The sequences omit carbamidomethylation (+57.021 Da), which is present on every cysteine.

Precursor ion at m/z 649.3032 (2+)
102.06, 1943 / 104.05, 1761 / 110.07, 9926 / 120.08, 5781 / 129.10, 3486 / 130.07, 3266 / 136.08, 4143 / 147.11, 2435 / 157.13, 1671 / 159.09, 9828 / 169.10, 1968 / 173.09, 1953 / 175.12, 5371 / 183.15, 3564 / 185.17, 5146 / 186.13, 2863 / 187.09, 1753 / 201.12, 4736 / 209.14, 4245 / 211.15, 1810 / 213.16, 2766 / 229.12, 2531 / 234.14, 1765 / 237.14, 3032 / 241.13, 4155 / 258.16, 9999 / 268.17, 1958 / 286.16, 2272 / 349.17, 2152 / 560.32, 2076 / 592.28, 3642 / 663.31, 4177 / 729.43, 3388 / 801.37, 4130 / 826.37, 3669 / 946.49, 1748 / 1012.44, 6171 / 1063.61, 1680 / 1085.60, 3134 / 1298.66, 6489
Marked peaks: 129.10 = y1-H2O, 136.08 = Imm-Y, 147.11 = y1, 159.09 = Imm-W, 258.16 = a2, 286.16 = b2, 349.17 = y3, 592.28 = y5, 663.31 = y6, 826.37 = y7, 1012.44 = y8
Peptide: WVWYAGWSDK, 99%
Mods: none
Elemental formula: C65H80N14O15
Precursor error: -0.7 ppm
Cleavages seen: 6 of 9
Taxon: Streptomyces rimosus
Observed mass: 1296.592 Da
Order not fixed by the main ion series: W1-V2, G6-W7, S8-D9

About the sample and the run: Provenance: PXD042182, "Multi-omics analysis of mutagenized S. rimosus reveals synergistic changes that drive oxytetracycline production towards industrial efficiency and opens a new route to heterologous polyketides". The sample is from Streptomyces rimosus subsp. rimosus. The enzyme used for digestion was trypsin. Acquisition instrument: Q Exactive HF. Charge deconvolution was applied to those fragments whose charge was readable.